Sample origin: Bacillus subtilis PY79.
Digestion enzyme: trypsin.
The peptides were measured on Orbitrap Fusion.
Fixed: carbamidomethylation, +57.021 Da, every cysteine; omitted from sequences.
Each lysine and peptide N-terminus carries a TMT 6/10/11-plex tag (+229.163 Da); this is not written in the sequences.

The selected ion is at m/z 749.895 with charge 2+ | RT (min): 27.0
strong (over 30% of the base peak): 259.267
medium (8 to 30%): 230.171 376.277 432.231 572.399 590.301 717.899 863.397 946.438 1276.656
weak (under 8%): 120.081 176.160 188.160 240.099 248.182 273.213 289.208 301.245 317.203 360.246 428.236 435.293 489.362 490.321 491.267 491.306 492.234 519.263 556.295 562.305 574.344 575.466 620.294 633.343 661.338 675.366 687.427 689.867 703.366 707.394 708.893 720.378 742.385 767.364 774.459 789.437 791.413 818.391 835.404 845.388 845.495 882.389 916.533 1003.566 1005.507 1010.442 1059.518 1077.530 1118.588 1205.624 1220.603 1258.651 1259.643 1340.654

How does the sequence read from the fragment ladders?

Precursor m/z 749.895 at 2+ works out to 1497.775 Da neutral mass.

b series, read from the N-terminus, beginning at a proton (1.007):
b1 317.203: +316.196 = S with the terminal +229.16
b2 432.231: +115.028 = D
b3 519.263: +87.032 = S
b4 590.301: +71.038 = A
b5 661.338: +71.037 = A
b7 863.397: +202.059 = a gap that could be A + M, or D + S
b8 1010.442: +147.045 = M(+15.99)
Last b ion to whole peptide (MH+, less water): 470.33 = a gap that could be K(+229.16) + L/I

Putting the steps together: SDSAA<gap 202.059>M(ox)<gap 470.33>. This is not a full sequence.

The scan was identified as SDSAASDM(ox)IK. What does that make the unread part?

Gap 202.059 -> SD (202.059)
Gap 470.33 -> IK(tmt) (470.342)
The peptide's calculated mass is 1497.775 Da.

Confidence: confident, 99%
Peak identities:
tag ion: 230.171
a1: 289.208
b1: 317.203
y1: 376.277
b2: 432.231
y2: 489.362
a3: 491.267
b3: 519.263
a4: 562.305
y3-CH4SO: 572.399
b4: 590.301
a5: 633.343
b5: 661.338
y4-CH4SO: 687.427
precursor-CH4SO^2: 717.899
y5-CH4SO: 774.459
a7: 835.404
b7-H2O: 845.388
y6-CH4SO: 845.495
b7: 863.397
y7-CH4SO: 916.533
b8-CH4SO: 946.438
y8-CH4SO: 1003.566
b8: 1010.442
b9-CH4SO: 1059.518
y9-CH4SO: 1118.588